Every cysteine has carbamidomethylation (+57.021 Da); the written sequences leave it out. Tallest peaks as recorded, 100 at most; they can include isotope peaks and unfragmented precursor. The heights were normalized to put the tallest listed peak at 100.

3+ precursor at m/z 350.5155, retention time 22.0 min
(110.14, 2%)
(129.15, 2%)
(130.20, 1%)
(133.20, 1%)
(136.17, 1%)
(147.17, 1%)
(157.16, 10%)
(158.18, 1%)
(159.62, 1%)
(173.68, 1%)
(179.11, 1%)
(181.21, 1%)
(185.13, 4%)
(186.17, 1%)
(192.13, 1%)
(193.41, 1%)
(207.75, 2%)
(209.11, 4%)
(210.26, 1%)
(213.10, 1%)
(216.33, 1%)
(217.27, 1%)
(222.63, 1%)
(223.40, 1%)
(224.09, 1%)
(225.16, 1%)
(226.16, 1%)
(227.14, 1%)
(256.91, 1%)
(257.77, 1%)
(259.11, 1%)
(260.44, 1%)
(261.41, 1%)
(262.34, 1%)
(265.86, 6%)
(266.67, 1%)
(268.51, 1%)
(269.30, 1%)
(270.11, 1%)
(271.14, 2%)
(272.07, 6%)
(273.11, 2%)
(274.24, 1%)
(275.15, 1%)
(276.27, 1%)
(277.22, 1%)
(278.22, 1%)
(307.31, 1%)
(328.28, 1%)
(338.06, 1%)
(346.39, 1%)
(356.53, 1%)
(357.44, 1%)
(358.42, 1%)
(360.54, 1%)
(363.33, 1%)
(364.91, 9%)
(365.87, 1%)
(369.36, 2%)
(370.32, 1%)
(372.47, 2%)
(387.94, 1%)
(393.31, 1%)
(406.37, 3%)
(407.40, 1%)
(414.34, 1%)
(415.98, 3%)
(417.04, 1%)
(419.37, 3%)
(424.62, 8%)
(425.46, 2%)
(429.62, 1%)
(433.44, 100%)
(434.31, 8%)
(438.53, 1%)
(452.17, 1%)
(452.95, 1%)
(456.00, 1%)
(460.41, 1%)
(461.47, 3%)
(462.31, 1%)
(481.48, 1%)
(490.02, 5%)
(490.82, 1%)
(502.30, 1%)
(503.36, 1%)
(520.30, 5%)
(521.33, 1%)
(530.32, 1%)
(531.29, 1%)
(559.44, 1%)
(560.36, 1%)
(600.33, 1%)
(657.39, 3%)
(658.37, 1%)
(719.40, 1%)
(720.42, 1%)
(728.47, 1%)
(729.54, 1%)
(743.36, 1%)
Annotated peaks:
406.37  y3 +VCK
520.30  y4 +N
657.39  y5 +H
364.91  y6²⁺ +A
433.44  y7²⁺ +H
490.02  y8²⁺ +I
185.13  b2 +AI
265.86  b5²⁺ +HAH
157.16  a2
110.14  imm(H)
407.40  y3 isotope
521.33  y4 isotope
658.37  y5 isotope
Candidates:
* AIHAHNVCK: 99%
PTMs: only the fixed ones | Formula: C44H72N16O12S | Error: +1.0 ppm | Source protein: Fibrinogen C-terminal domain-containing protein (B9G79_06395, A0A1Z3N6X0) | Residues: 36-44 | Species: Bdellovibrio bacteriovorus | Measured neutral mass: 1048.525 Da | Order not fixed by the main ion series: V7-K9

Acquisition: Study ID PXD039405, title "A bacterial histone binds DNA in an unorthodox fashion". Sample details: organism: Bdellovibrio bacteriovorus; material: cells; extract: sucrose gradient top fraction (soluble cytosolic proteins); method: LTQ Orbitrap Velos, CID, 120 min stepped gradient. The protease used was trypsin. Fragmentation method: CID. MS2 resolution: low (0.5 m/z tolerance).